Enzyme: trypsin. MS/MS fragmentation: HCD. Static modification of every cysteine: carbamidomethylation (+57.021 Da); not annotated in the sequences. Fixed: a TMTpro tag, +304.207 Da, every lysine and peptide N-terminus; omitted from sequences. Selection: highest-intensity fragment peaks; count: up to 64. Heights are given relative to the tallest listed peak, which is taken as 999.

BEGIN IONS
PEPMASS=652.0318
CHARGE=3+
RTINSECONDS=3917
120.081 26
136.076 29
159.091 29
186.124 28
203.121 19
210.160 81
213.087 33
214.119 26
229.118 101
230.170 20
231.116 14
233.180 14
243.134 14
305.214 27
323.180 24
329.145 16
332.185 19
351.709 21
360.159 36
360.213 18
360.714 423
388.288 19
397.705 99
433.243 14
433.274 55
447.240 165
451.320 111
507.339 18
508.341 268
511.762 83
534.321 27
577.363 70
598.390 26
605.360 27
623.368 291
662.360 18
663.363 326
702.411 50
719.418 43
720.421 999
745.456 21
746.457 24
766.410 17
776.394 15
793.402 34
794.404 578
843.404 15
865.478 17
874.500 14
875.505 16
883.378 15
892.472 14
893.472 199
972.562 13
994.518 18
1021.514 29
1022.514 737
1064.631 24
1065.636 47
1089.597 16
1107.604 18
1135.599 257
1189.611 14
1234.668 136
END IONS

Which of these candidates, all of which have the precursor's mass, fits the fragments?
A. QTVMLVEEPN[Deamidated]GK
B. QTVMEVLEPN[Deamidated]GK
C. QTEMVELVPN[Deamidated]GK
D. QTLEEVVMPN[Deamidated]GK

Select C (QTEMVELVPN[Deamidated]GK). b and y ions with a match: 8 for A, 9 for B, 13 for C and 8 for D.

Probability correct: 99%
Fragment annotation:
m/z 720.421: y4+
m/z 1022.514: b6+
m/z 794.404: b4+
m/z 360.714: y4++
m/z 663.363: b3+
m/z 623.368: y3+
m/z 508.341: y2+
m/z 1135.599: b7+
m/z 893.472: b5+
m/z 1234.668: b8+
m/z 451.320: y1+
m/z 229.118: internal VE
m/z 433.274: b1+
m/z 702.411: y4-H2O+
m/z 360.159: internal EMV
m/z 213.087: internal PN[Deamidated]
m/z 305.214: whole tag
m/z 534.321: b2+
m/z 605.360: y3-H2O+
m/z 203.121: internal MV-CO
m/z 994.518: a6+
m/z 1107.604: a7+
m/z 865.478: a5+
m/z 766.410: a4+
m/z 776.394: b4-H2O+
m/z 231.116: internal MV
m/z 243.134: internal EL